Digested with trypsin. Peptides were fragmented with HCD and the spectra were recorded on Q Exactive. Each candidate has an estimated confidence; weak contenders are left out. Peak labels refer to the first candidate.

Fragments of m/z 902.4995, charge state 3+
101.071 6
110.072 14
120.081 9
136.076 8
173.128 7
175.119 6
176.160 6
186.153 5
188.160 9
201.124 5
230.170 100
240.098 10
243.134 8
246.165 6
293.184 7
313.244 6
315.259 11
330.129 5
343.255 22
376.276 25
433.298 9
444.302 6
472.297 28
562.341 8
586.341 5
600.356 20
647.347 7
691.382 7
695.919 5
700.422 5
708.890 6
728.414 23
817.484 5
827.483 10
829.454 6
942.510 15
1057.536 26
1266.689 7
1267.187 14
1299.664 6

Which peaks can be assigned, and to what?
230.170 -> intact tag, 472.297 -> b2, 1057.536 -> b7, 376.276 -> y1, 728.414 -> b4, 343.255 -> b1, 600.356 -> b3, 942.510 -> b6, 315.259 -> a1, 827.483 -> b5, 1299.664 -> b9, 101.071 -> Q immonium, 444.302 -> a2, 330.129 -> internal VDD, 700.422 -> a4

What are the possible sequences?
[TMT6plex]-LEQQVDDLESSLEQEK[TMT6plex]K[TMT6plex] [very strong, 99%]

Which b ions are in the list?
b1, b2, b3, b4, b5, b6, b7 and b9.

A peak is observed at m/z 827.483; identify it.
Peak at m/z 827.483, assigned b5: the first 5 residues (LEQQV), charge 1+.

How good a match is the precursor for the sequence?
The m/z calculates to 902.4986, so the error is +1.0 ppm.

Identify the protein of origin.
Myosin-3 (Myh3, P13541), residues 1028 to 1044.